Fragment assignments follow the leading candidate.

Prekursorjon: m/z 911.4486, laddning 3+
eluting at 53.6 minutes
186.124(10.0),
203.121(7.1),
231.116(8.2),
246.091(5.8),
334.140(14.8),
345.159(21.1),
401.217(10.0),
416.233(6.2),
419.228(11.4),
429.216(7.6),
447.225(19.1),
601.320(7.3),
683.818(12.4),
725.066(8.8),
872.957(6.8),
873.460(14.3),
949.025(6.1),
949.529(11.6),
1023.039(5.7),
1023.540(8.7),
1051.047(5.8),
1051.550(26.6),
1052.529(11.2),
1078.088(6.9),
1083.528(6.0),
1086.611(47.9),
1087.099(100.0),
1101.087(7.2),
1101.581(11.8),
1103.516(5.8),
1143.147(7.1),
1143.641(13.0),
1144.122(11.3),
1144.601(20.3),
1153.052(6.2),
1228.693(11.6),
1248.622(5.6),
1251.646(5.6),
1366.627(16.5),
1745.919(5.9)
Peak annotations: y11²⁺ = 683.818, b10 = 1083.528, y11 = 1366.627
Suggested sequence: MLLFESFTGGLVAPESDTNLWNYK (confidence 0.60)
Observed mass: 2731.324 Da

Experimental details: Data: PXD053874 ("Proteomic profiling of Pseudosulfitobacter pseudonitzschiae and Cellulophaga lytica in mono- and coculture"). Species listed for the study: Cellulophaga lytica and Pseudosulfitobacter pseudonitzschiae. Experimental condition: material: cells from agar colonies; medium: RMAR agar (1.2% agar). Digestion enzyme: trypsin. For these measurements the instrument was Orbitrap Exploris 480 and fragmentation was done by HCD.